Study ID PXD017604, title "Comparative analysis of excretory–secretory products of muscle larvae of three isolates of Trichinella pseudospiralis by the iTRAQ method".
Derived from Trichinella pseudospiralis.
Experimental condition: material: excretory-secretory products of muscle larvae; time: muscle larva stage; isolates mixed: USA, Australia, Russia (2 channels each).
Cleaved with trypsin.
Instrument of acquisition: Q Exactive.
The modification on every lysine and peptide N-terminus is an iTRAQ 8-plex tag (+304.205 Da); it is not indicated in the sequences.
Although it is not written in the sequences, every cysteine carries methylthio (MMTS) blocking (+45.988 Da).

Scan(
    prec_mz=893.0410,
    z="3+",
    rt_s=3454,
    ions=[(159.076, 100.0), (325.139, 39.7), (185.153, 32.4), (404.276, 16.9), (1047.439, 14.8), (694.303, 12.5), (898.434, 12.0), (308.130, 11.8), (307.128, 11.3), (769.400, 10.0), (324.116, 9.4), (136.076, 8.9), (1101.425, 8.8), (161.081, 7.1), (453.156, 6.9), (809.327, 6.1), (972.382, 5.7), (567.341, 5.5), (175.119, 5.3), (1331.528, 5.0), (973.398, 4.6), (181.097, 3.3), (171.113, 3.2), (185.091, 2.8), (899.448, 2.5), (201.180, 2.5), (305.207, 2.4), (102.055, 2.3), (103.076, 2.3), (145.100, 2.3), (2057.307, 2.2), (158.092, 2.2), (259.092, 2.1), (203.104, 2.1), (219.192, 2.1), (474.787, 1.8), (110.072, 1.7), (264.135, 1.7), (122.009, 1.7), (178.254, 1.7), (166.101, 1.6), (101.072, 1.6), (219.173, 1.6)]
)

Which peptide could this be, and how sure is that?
{"VYSDECPTTTEEYDQIECR": "99%"}

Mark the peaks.
175.12: y1, 324.12: y2, 453.16: y3, 694.30: y5, 809.33: y6, 972.38: y7, 1101.43: y8, 1331.53: y10, 404.28: b1, 567.34: b2, 769.40: b4, 898.43: b5, 1047.44: b6, 158.09: y1-NH3, 101.07: immonium Q, 102.06: immonium E, 136.08: immonium Y

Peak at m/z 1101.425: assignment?
The annotation at m/z 1101.425 is y8, which stands for the last 8 residues (EYDQIECR), charge 1+.